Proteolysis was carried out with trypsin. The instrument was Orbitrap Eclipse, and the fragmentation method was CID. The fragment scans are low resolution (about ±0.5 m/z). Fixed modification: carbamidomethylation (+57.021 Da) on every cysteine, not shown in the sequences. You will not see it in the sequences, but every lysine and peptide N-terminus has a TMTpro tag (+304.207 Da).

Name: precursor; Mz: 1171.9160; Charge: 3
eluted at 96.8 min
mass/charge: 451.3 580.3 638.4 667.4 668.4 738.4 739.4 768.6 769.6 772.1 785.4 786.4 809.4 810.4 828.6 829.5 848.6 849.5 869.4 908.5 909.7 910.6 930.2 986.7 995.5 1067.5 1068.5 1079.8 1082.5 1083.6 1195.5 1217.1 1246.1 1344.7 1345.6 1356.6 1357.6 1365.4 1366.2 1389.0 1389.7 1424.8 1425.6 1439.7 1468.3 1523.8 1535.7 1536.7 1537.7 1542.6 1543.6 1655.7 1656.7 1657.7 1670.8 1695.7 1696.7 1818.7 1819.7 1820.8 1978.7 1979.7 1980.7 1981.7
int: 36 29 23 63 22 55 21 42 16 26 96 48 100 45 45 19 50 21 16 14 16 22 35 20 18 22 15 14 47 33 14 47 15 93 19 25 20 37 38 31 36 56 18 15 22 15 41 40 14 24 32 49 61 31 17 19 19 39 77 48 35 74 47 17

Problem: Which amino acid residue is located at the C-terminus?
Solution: It is lysine (K).

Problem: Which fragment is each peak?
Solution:
* 451.3 = y1 +K
* 580.3 = y2 +E
* 667.4 = y3 +S
* 738.4 = y4 +A
* 809.4 = y5 +A
* 908.5 = y6 +V
* 995.5 = y7 +S
* 1082.5 = y8 +S
* 1195.5 = y9 +I
* 1535.7 = y13
* 768.6 = y13^2
* 1695.7 = y14 +C
* 848.6 = y14^2
* 930.2 = y15^2 +Y
* 986.7 = y16^2 +I
* 1079.8 = y17^2 +W
* 1365.4 = y22^2
* 638.4 = b3 +LGY
* 785.4 = b4 +F
* 1067.5 = b7 +PGQ
* 1356.6 = b9 +CE
* 1542.6 = b10 +W
* 1655.7 = b11 +I
* 1818.7 = b12 +Y
* 1978.7 = b13 +C
* 1389.0 = b22^2
* 668.4 = y3 M+1
* 739.4 = y4 M+1
* 786.4 = b4 M+1
* 810.4 = y5 M+1
* 1068.5 = b7 M+1
* 1083.6 = y8 M+1
* 1357.6 = b9 M+1
* 1536.7 = y13 M+1
* 1656.7 = b11 M+1
* 1696.7 = y14 M+1

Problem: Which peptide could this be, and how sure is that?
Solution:
1. LGYFPGQCEWIYCPGDAISSVAASEK 0.99

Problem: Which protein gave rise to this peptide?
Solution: Peptidylprolyl isomerase domain and WD repeat-containing protein 1 (PPWD1, Q96BP3), residues 173 to 198.

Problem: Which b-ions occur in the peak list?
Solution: b3, b4, b7, b9, b10, b11, b12, b13 and b22.

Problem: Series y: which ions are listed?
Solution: y1, y2, y3, y4, y5, y6, y7, y8, y9, y13, y14, y15, y16, y17 and y22.